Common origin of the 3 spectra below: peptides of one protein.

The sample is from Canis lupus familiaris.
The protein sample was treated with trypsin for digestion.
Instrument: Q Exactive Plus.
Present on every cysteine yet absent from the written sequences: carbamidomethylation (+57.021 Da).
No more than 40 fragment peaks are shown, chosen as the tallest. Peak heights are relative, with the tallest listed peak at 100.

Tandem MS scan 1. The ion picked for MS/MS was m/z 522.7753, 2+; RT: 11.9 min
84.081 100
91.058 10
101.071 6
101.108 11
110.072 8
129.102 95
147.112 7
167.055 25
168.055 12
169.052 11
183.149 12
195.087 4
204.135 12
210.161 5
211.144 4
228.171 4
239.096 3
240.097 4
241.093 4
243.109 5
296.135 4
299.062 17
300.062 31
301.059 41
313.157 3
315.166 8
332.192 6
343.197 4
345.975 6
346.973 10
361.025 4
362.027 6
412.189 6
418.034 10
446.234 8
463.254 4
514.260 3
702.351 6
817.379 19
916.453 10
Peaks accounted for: y1 +K 147.112, y2 +G 204.135, y3 +Q 332.192, y4 +N 446.234, y7 +GAQ 702.351, y8 +D 817.379, y9 +V 916.453, b2 +KV 228.171, b3 +D 343.197, y1-H2O 129.102, y3-NH3 315.166, b2-H2O 210.161, b2-NH3 211.144, a1 101.108, parent-NH3(2+) 514.260, imm(K-NH3) 84.081, imm(Q) 101.071
Putative IDs:
1. KVDGAQNQGK (near certain, 99%)

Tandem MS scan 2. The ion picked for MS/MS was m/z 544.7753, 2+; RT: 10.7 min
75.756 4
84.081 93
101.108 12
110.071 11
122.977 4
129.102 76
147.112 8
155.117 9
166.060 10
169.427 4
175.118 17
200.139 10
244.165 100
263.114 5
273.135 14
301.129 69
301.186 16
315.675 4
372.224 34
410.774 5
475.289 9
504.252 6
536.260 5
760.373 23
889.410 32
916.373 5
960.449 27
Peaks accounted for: y1 +R 175.118, y4 +NQS 504.252, y7 +GAQ 760.373, y8 +E 889.410, y9 +A 960.449, b2 +KA 200.139, a1 101.108, a3 301.186, parent-NH3(2+) 536.260, imm(K-NH3) 84.081
Putative IDs:
1. KAEGAQNQSR (near certain, 99%)

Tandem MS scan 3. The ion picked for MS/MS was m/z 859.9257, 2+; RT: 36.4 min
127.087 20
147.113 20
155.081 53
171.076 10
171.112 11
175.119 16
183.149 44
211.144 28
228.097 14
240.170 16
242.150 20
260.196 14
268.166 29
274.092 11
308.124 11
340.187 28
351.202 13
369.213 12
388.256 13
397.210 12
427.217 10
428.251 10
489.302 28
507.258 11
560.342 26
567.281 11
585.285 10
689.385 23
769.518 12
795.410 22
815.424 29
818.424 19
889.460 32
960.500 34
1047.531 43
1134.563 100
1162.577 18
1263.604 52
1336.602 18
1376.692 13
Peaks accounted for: y1 +K 147.113, y2 +L 260.196, y3 +Q 388.256, y4 +T 489.302, y5 +A 560.342, y6 +E 689.385, y7 +E 818.424, y8 +A 889.460, y9 +A 960.500, y10 +S 1047.531, y11 +S 1134.563, y12 +E 1263.604, y13 +L 1376.692, b6 585.285, b2-H2O 171.076, b3-H2O 228.097, b6-H2O 567.281, int(GP-CO) 127.087, int(GP) 155.081, int(PL-CO) 183.149, int(PL) 211.144, int(QL) 242.150, int(GPL) 268.166, int(PLE) 340.187, int(TGPL) 369.213, int(GPLE) 397.210, int(PLES) 427.217
Putative IDs:
1. STGPLESSAAEEATQLK (near certain, 99%)

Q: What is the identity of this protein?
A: Ribosome-binding protein 1 (RRBP1, Q28298).